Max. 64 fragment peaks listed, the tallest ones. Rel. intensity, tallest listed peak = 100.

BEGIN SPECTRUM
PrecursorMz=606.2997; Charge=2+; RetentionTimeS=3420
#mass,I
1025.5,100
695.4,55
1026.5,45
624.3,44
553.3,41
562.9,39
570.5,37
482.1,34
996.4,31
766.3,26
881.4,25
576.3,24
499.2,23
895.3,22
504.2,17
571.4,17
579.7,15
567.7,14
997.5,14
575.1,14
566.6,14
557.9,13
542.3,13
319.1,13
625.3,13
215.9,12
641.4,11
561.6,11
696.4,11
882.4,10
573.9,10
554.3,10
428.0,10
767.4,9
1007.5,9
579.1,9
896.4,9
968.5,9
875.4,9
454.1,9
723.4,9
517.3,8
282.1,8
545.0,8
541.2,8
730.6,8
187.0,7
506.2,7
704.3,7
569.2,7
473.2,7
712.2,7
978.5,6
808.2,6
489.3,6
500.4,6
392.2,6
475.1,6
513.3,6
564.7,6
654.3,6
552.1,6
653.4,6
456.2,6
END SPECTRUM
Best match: SVGSDAAAAYTAK
Confidence: high
Matched intensity: 54%
Bonds covered: 10 of 12
Measured neutral mass: 1210.585 Da
Residues whose order the peaks leave open: T11-K13
Labelled peaks: 187.0 [b2] | 319.1 [y3] | 482.1 [y4] | 499.2 [b6-H2O] | 513.3 [y11++] | 517.3 [b6] | 553.3 [y5] | 554.3 [y5 isotope] | 562.9 [y12++] | 624.3 [y6] | 625.3 [y6 isotope] | 695.4 [y7] | 696.4 [y7 isotope] | 712.2 [b9-H2O] | 766.3 [y8] | 767.4 [y8 isotope] | 875.4 [b10-H2O] | 881.4 [y9] | 882.4 [y9 isotope] | 968.5 [y10] | 1007.5 [y11-H2O] | 1025.5 [y11] | 1026.5 [y11 isotope]

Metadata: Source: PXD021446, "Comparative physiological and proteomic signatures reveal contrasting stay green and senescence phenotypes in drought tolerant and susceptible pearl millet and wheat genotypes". The study covers Triticum aestivum and [Pennisetum] glaucum subsp. monodii. Conditions of this sample: extract: total protein, SDS-PAGE pre-fractionated, in-gel tryptic digest. Cleavage enzyme: trypsin. Fragmentation by CID; spectra measured on LTQ Orbitrap Elite. MS2 resolution: low (0.5 m/z tolerance).